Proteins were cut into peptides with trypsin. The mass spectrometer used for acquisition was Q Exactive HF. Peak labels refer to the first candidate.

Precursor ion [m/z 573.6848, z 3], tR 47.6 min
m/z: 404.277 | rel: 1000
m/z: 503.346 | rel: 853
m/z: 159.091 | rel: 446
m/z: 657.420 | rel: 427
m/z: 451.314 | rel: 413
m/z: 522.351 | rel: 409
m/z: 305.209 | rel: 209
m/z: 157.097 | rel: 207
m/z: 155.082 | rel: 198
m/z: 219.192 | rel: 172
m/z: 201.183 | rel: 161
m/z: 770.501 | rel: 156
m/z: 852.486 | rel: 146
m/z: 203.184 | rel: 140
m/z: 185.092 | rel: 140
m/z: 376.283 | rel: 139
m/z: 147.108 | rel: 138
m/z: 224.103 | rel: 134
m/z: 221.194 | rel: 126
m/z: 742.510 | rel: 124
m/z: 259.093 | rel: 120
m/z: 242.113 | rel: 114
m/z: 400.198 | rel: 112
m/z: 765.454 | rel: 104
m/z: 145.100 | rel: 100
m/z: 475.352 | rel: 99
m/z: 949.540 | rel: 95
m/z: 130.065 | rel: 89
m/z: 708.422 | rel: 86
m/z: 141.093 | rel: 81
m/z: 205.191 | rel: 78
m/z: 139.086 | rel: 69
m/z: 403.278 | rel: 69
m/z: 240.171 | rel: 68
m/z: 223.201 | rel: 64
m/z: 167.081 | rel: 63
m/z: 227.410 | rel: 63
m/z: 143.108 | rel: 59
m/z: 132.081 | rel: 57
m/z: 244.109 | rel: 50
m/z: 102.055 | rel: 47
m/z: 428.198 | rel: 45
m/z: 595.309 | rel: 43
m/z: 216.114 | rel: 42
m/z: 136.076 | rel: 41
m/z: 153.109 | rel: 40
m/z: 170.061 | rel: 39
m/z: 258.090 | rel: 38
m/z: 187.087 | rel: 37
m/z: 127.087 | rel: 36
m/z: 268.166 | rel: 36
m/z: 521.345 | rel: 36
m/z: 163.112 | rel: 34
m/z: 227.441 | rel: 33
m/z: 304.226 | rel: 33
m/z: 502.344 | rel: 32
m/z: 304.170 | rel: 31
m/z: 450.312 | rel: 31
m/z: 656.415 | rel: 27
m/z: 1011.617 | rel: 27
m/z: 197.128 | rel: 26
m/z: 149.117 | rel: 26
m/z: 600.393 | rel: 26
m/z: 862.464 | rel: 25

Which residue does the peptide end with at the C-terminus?
Lysine, symbol K.

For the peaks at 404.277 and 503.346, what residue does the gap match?
The match is valine (V): gap 99.069, residue mass 99.068.

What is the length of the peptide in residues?
Number of residues: 11.

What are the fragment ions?
127.087: internal PG-28; 155.082: internal PG; 157.097: internal PS-28; 159.091: imm W; 167.081: internal PS-18; 185.092: internal PS; 197.128: internal VP; 224.103: internal PSG-18; 242.113: internal PSG; 244.109: internal GW; 268.166: internal PGL; 305.209: intact tag; 376.283: a1; 404.277: b1; 451.314: y1; 475.352: a2; 503.346: b2; 522.351: y2; 600.393: b3; 657.420: b4; 708.422: y3; 742.510: a5; 765.454: y4; 770.501: b5; 852.486: y5; 949.540: y6; 1011.617: b8

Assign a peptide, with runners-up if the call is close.
(+304.21)-VVPGLPSGWAK(+304.21)
Probability correct: 99%

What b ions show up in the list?
b1, b2, b3, b4, b5 and b8.